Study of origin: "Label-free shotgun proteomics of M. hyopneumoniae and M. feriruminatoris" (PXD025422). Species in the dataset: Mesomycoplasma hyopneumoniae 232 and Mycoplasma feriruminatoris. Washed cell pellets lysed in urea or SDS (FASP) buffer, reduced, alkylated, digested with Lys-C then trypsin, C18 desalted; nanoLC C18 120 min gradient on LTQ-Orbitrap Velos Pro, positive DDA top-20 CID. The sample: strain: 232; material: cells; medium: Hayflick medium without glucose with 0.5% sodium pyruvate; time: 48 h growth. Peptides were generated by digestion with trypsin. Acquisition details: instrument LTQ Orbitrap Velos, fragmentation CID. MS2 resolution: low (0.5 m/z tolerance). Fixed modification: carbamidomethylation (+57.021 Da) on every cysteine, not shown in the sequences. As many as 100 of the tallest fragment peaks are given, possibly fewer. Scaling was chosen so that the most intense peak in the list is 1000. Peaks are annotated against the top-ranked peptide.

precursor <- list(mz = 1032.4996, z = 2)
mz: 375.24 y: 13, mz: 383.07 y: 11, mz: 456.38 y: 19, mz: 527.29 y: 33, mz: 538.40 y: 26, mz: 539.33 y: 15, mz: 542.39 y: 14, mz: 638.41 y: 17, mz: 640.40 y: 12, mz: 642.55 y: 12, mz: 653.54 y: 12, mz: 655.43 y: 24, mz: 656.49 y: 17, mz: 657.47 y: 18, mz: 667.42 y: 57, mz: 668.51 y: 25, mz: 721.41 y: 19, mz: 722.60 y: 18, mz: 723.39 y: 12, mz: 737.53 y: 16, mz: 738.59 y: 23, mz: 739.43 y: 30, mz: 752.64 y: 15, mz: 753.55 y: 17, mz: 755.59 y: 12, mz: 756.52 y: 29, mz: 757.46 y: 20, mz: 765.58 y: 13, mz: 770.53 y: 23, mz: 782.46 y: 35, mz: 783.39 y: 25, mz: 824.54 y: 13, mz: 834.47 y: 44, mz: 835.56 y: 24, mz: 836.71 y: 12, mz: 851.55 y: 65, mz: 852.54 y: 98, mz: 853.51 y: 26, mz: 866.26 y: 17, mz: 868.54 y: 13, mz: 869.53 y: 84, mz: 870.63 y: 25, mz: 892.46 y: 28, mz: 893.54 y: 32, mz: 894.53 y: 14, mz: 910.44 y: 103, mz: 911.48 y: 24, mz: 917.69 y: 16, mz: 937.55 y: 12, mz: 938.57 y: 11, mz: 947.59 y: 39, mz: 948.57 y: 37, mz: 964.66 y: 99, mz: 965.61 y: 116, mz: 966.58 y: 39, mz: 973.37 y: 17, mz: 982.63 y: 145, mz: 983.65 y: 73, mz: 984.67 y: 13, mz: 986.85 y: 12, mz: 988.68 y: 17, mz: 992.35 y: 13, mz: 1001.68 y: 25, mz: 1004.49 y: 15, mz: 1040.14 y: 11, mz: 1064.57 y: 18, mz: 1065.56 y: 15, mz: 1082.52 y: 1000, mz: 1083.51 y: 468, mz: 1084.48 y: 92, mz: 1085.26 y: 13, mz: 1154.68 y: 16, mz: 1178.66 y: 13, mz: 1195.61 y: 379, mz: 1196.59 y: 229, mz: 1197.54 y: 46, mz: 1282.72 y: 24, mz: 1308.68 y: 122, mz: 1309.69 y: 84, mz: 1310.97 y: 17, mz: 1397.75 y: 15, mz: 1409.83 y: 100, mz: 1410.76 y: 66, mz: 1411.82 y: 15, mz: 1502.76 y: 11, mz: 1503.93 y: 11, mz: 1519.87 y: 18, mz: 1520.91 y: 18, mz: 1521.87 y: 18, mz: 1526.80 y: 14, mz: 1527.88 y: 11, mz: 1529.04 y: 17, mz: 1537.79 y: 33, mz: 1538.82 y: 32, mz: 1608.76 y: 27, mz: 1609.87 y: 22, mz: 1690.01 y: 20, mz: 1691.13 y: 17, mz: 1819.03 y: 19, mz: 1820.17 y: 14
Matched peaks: y4 (538.40), y5 (667.42), y6 (782.46), y7 (910.44), y9 (1082.52), y10 (1195.61), y11 (1308.68), y12 (1409.83), y13 (1537.79), y14 (1608.76), b5 (527.29), b6 (655.43), b7 (756.52), b8 (869.53), b9 (982.63), b12 (1282.72), y7-H2O (892.46), y7-NH3 (893.54), b7-H2O (738.59), b7-NH3 (739.43), b8-H2O (851.55), b8-NH3 (852.54), b9-H2O (964.66), b9-NH3 (965.61), y5 M+1 (668.51), b8-NH3 M+1 (853.51), b8 M+1 (870.63), y7-NH3 M+1 (894.53), y7 M+1 (911.48), b9-NH3 M+1 (966.58), b9 M+1 (983.65), y9 M+1 (1083.51), y10 M+1 (1196.59), y11 M+1 (1309.69), y12 M+1 (1410.76), y13 M+1 (1538.82), y14 M+1 (1609.87)
Rank 1: VLNEAQTLIGDQDEYEAR
Match confidence: 99%
Modified residues: none
Mass error: +1.9 ppm
Intensity explained: 77%
Bond coverage: 10 of 17
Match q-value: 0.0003
Precursor neutral mass: 2062.985 Da